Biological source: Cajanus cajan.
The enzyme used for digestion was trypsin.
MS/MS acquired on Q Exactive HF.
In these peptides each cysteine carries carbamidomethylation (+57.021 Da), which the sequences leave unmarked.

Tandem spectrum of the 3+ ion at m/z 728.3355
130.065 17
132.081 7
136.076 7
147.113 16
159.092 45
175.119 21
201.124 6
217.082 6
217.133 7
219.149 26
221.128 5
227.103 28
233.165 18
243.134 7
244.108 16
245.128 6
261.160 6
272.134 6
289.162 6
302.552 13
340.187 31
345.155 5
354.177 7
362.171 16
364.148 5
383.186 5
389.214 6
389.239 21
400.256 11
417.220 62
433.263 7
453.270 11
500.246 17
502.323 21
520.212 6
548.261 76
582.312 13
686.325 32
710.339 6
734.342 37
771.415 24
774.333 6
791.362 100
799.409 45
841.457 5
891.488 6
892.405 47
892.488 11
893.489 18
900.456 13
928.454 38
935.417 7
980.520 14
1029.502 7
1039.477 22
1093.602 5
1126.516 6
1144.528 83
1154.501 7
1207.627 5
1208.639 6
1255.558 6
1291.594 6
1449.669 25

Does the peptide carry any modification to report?
No reportable modification.

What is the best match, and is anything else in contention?
VRDEWLETDFTGWMGANR (prob. 99%)

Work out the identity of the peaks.
159.092 imm W, 175.119 y1, 217.082 internal TD, 243.134 internal LE, 244.108 internal GW, 272.134 y2-NH3, 289.162 y2, 345.155 internal TGW, 354.177 b3-NH3, 364.148 internal TDF, 417.220 y4, 500.246 b4, 548.261 y5, 686.325 b5, 734.342 y6, 771.415 a6, 774.333 y7-NH3, 791.362 y7, 799.409 b6, 892.405 y8, 900.456 a7, 928.454 b7, 1029.502 b8, 1039.477 y9, 1126.516 b9-H2O, 1144.528 b9, 1154.501 y10, 1255.558 y11, 1291.594 b10, 1449.669 b12

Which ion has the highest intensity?
The ion y7 gives the peak at m/z 791.362; it corresponds to the last 7 residues (GWMGANR), charge 1+.

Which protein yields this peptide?
Uncharacterized protein (KK1_018809, A0A151TAY7), residues 122 to 139.

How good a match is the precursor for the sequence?
Calculated m/z: 728.3373; error: -2.5 ppm.

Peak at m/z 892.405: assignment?
The signal at m/z 892.405 is annotated y8: the last 8 residues (TGWMGANR), charge 1+.